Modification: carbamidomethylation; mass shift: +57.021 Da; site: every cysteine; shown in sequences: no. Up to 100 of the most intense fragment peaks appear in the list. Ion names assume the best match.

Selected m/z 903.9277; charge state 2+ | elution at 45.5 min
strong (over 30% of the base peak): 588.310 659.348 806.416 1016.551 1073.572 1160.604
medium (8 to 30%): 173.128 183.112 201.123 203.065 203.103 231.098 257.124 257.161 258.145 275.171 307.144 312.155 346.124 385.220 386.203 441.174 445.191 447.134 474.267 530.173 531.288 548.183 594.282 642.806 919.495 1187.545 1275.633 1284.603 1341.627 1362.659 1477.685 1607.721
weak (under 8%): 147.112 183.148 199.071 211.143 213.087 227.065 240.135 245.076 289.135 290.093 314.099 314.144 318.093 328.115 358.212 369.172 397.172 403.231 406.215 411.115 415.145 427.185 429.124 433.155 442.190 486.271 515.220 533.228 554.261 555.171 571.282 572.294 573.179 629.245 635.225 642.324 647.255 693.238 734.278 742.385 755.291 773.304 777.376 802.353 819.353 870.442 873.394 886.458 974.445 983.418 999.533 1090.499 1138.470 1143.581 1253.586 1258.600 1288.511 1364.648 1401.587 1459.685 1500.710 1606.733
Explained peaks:
147.11,y1
173.13,a2
183.11,b2-18
183.15,PL-28 internal
201.12,b2
203.07,DS internal
203.10,TE-28 internal
211.14,PL internal
213.09,TE-18 internal
227.07,ED-18 internal
231.10,TE internal
245.08,ED internal
257.12,QQ internal
257.16,y2-18
258.15,y2-17
275.17,y2
312.16,b3-18
314.14,GGAQ internal
318.09,DSD internal
328.12,TED-18 internal
346.12,TED internal
358.21,PLF internal
385.22,y3-18
386.20,y3-17
403.23,y3
427.19,b4-18
433.16,TEDS internal
445.19,b4
447.13,EDSD internal
474.27,y4
486.27,PLFAG internal
531.29,y5
571.28,y6-17
572.29,y12-17^2+
588.31,y6
629.25,b6-18
642.32,y7-17
647.26,b6
659.35,y7
734.28,b7
806.42,y8
919.50,y9
999.53,y10-17
1016.55,y10
1073.57,y11
1143.58,y12-17
1160.60,y12
1258.60,y13-17
1275.63,y13
1362.66,y14
1459.69,y15-18
1477.69,y15
1606.73,y16
Sequences that fit:
- VTEDSDSGPLFAGGAQQK - 99%
Mods: none
Theoretical neutral mass: 1805.8432 Da
Cleavages seen: 16 of 17
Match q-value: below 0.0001
Organism: Homo sapiens
Order taken from the database: V1-T2

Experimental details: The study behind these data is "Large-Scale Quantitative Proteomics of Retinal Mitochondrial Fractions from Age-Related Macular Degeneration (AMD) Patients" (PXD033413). Species: Homo sapiens. Experimental condition: material: retinal pigment epithelium, organelle-enriched fraction; clinical group: early AMD (Minnesota Grading System stage 2). enzyme=trypsin. Note that the instrument was Orbitrap Fusion Lumos.